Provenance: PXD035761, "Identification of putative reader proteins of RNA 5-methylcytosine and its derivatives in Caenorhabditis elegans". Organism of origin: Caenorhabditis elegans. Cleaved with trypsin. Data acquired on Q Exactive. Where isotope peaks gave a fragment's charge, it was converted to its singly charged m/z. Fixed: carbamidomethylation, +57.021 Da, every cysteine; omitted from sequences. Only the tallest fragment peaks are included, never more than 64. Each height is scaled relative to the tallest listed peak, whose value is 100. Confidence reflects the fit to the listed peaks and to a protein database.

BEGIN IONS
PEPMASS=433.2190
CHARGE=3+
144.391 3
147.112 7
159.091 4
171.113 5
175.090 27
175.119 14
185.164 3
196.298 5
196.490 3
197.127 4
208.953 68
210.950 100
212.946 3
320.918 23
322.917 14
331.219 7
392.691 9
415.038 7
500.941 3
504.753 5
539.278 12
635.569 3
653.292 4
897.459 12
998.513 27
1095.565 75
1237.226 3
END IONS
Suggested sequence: AMPTIGHGSDRR (near certain, 99%)
Modifications: none | Calculated monoisotopic mass: 1296.6357 Da | Precursor error: -0.4 ppm | Source protein: 60S ribosomal protein L32 (rpl-32, Q22716) | Location: 53-64
Fragment assignments: 171.11 -> internal-IG, 175.09 -> a2, 175.12 -> y1, 331.22 -> y2, 392.69 -> y7^2+, 539.28 -> y10-H2O^2+, 897.46 -> y8, 998.51 -> y9, 1095.57 -> y10